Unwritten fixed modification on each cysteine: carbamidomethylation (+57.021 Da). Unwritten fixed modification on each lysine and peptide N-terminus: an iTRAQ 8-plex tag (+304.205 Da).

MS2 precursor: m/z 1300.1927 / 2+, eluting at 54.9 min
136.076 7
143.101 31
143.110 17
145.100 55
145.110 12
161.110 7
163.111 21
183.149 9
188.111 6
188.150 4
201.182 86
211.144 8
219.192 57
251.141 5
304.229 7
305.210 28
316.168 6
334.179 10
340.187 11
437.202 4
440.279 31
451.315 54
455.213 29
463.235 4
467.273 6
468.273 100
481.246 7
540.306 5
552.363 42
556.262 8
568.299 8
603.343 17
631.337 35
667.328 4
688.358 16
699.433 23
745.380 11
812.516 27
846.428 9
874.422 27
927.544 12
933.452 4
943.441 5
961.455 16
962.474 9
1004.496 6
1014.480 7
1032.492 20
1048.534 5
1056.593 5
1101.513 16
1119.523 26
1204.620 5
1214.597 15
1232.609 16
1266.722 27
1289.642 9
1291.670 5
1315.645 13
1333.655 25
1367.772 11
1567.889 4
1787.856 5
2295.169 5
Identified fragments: 451.315 [y1]; 552.363 [y2]; 699.433 [y3]; 812.516 [y4]; 927.544 [y5]; 1056.593 [y6]; 1266.722 [y8]; 1367.772 [y9]; 1567.889 [y11]; 468.273 [b1]; 631.337 [b2]; 688.358 [b3]; 745.380 [b4]; 874.422 [b5]; 961.455 [b6]; 1032.492 [b7]; 1119.523 [b8]; 1232.609 [b9]; 1333.655 [b10]; 1787.856 [b14]; 943.441 [b6-18]; 1014.480 [b7-18]; 1101.513 [b8-18]; 1214.597 [b9-18]; 1315.645 [b10-18]; 440.279 [a1]; 603.343 [a2]; 846.428 [a5]; 1004.496 [a7]; 1291.670 [p-17(2+)]; 183.149 [PL-28 internal]; 211.144 [PL internal]; 340.187 [PLE internal]; 455.213 [PLED internal]; 568.299 [PLEDL internal]; 136.076 [imm(Y)]; 305.210 [intact tag]
Candidate sequences:
#1 YYGGESASITPLEDLFTK [very strong, 99%]
Molecular formula: C105[13C]14H183N25[15N]2O37
Mass error: +1.1 ppm
Intensity explained: 65%
Backbone bonds with an ion: 16 of 17
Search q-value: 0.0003
Protein match: Rab GDP dissociation inhibitor (C7M84_002614, A0A3R7N6N6)
Location: 17-34
Taxon: Penaeus vannamei

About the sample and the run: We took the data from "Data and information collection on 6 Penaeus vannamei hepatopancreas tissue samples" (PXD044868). Species of origin: Penaeus vannamei. Conditions of this sample: material: hepatopancreas; treatment: white spot syndrome virus infection; time: 12 h post infection. Proteins were proteolysed with trypsin. Spectra from Q Exactive HF.